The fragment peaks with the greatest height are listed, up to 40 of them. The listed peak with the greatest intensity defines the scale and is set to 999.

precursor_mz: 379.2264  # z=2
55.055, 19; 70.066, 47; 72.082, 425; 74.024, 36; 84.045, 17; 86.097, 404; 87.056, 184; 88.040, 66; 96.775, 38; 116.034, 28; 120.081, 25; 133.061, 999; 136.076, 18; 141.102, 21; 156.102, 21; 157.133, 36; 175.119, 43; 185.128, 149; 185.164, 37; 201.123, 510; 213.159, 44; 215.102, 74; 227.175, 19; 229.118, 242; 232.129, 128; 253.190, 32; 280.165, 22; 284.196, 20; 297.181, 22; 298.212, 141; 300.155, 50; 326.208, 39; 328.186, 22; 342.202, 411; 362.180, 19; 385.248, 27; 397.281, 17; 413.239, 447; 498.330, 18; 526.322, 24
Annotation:
* 133.061 = y1 +N
* 232.129 = y2 +V
* 229.118 = b2 +DI
* 342.202 = b3 +L
* 413.239 = b4 +A
* 526.322 = b5 +I
* 116.034 = y1-NH3
* 215.102 = y2-NH3
* 328.186 = y3-NH3
* 88.040 = a1
* 201.123 = a2
* 385.248 = a4
* 498.330 = a5
* 157.133 = int LA-CO
* 185.128 = int LA
* 185.164 = int IV-CO
* 213.159 = int IV
* 227.175 = int IL
* 284.196 = int AIV
* 298.212 = int ILA
* 397.281 = int LAIV
* 72.082 = imm(V)
* 86.097 = imm(L/I)
* 87.056 = imm(N)
Putative peptide: DILAIVN
ID confidence: confident, 99%
PTMs: none; Chemical formula: C34H60N8O11; Matched intensity: 91%; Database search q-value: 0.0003; Measured neutral mass: 756.438 Da; Order not shown by the fragments: D1-I2

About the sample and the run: Digest: trypsin. Setup: Q Exactive, HCD.